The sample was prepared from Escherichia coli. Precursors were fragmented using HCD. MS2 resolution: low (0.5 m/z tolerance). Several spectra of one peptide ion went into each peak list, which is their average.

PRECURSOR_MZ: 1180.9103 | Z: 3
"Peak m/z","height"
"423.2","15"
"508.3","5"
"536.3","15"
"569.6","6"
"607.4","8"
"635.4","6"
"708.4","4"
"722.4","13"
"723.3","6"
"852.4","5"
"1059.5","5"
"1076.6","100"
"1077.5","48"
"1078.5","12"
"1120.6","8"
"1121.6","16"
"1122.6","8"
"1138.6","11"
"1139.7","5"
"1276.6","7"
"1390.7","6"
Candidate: Q[Gln->pyro-Glu]PVDIATDLNAPVLGLYGSQDNSIPQESVETMR - strong, 90%
Mods: cyclisation to pyroglutamate on Q1
Marked peaks: y5+ = 635.4, y6+ = 722.4, y9+ = 1076.6, y11+ = 1276.6, y12+ = 1390.7, b4+ = 423.2, b6+ = 607.4, b7+ = 708.4, b11+ = 1121.6, y9-NH3+ = 1059.5, a5+ = 508.3, y4+ or b5+ = 536.3, y6+ iso1 = 723.3, y9+ iso1 = 1077.5, b11+ iso1 = 1122.6